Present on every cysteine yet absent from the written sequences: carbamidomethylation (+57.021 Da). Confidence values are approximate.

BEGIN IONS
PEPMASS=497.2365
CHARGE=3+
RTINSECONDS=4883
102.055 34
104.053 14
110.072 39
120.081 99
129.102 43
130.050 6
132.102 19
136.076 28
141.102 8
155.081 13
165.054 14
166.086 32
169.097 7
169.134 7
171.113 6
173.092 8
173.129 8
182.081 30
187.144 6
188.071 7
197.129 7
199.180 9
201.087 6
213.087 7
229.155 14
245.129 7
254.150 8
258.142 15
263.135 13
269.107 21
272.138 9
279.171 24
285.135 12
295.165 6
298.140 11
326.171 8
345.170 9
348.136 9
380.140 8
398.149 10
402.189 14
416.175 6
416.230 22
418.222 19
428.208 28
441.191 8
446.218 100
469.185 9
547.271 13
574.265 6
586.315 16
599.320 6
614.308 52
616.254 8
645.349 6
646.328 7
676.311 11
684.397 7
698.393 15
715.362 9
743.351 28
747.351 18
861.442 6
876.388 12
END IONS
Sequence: RGMTPAEAEMHFL (prob. 99%)
Monoisotopic mass: 1488.6854 Da | Error: +1.6 ppm | Share of listed intensity explained: 64% | Backbone bonds with an ion: 10 of 12 | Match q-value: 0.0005 | Source protein: Band 4.1-like protein 3 (EPB41L3, Q9Y2J2) | Residues: 275-287 | Taxon: Homo sapiens | Neutral mass: 1488.688 Da | Cleavage: one end was not made by the enzyme | Order not shown by the fragments: R1-M3
Assigned peaks: 102.055 (imm E), 104.053 (imm M), 110.072 (imm H), 120.081 (imm F), 132.102 (y(1)+), 141.102 (int(PA-CO)), 169.097 (int(PA)), 173.092 (int(AE-CO)), 201.087 (int(AE)), 263.135 (b(5)-H2O++), 269.107 (int(MH)), 272.138 (b(5)++), 279.171 (y(2)+), 285.135 (int(HF)), 298.140 (int(PAE)), 345.170 (b(3)+), 380.140 (int(EMH-H2O)), 398.149 (int(EMH)), 416.175 (int(MHF)), 416.230 (y(3)+), 418.222 (a(4)+), 428.208 (b(4)-H2O+), 446.218 (b(4)+), 469.185 (int(AEMH)), 547.271 (y(4)+), 586.315 (a(6)+), 614.308 (b(6)+), 676.311 (y(5)+), 743.351 (b(7)+), 747.351 (y(6)+), 876.388 (y(7)+)

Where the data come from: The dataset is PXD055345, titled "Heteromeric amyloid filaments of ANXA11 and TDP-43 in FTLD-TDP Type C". Material from Homo sapiens was analysed. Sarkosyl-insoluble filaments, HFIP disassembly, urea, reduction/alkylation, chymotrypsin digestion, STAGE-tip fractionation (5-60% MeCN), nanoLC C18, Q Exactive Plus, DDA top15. The sample: material: prefrontal cortex, sarkosyl-insoluble filament extract; clinical group: FTLD-TDP type C; extract: sarkosyl-insoluble, chymotrypsin digest; fraction: 3. The proteins were cleaved with chymotrypsin. Measured on Q Exactive Plus (HCD).